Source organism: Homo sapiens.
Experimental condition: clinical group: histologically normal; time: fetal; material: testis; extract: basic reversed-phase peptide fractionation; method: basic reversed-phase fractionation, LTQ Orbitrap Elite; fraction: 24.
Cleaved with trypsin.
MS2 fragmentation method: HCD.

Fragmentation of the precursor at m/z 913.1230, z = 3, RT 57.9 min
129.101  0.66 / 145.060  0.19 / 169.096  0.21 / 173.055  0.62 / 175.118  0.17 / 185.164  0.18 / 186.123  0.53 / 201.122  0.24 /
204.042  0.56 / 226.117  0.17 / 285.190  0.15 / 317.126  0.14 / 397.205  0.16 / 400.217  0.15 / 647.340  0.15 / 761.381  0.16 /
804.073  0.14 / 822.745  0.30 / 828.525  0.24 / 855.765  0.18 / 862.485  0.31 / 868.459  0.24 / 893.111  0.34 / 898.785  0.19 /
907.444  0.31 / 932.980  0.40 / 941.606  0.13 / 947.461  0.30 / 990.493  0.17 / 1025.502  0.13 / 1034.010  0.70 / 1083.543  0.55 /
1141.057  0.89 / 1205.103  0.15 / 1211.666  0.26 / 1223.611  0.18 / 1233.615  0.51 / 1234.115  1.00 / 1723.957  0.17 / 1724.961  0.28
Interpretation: (+43.01)-EVGKDVSDEKLRDYIWNTLNSGR
Assignment confidence: 99%
Mods: carbamylation on the N-terminus | Mass error: +0.2 ppm | Matched intensity: 65% | Protein: Citrate synthase, mitochondrial (CS, O75390) | Position in protein: 318-340 | Precursor neutral mass: 2736.347 Da | Stretches of unproven order: K10-D13, Y14-I15, T18-G22
Interpreted peaks: 175.118 = y1, 647.340 = y6, 761.381 = y7, 947.461 = y8, 1223.611 = y10, 868.459 = y14²⁺, 932.980 = y15²⁺, 990.493 = y16²⁺, 1034.010 = y17²⁺, 1083.543 = y18²⁺, 1141.057 = y19²⁺, 1205.103 = y20²⁺, 1233.615 = y21²⁺, 822.745 = y21³⁺, 855.765 = y22³⁺, 173.055 = b1, 1025.502 = y17-NH3²⁺, 145.060 = a1, 907.444 = prec-NH3³⁺, 186.123 = internal-GK, 285.190 = internal-VGK, 400.217 = internal-VGKD, 1234.115 = y21²⁺ 13C